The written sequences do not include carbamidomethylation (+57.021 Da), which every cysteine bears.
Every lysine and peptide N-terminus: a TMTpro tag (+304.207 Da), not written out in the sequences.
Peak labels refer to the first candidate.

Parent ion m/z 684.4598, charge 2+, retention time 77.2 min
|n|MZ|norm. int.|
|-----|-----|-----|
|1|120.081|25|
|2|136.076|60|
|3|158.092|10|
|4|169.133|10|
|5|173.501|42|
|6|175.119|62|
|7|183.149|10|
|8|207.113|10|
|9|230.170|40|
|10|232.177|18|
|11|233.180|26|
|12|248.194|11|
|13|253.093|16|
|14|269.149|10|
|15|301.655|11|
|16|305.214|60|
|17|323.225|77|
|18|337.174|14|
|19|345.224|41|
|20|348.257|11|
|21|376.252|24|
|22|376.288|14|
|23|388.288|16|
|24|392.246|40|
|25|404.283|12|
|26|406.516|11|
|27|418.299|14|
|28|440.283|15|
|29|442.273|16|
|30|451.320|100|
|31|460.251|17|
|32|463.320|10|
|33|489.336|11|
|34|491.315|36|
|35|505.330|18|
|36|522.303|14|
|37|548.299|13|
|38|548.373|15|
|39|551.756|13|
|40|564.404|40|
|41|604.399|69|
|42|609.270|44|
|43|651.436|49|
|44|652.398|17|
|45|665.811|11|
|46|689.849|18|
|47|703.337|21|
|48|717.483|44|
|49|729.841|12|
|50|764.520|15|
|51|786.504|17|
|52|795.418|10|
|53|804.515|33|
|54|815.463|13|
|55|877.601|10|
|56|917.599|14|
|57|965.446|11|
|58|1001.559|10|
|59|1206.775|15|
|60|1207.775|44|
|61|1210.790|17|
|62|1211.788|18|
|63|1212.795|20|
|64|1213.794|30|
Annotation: 451.320: y1 +K | 564.404: y2 +L | 651.436: y3 +S | 764.520: y4 +I | 877.601: y5 +L | 392.246: b1 +S | 491.315: b2 +V | 604.399: b3 +L | 717.483: b4 +I | 804.515: b5 +S | 917.599: b6 +L | 786.504: b5-H2O | 463.320: a2 | 305.214: whole tag
Ranking:
* SVLISLK - 85%
* SVIISIK - 10%
These differ only by I and L, which have the same mass.
PTMs: only the fixed ones | Elemental formula: C51[13C]14H116N10[15N]4O16 | Calculated monoisotopic mass: 1366.9045 Da | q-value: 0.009 | Precursor neutral mass: 1366.905 Da

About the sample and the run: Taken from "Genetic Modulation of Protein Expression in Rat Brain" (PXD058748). The sample was prepared from Rattus norvegicus. Sample conditions: material: whole brain. The proteins were cleaved with trypsin. Which instrument and fragmentation? Orbitrap Fusion and HCD.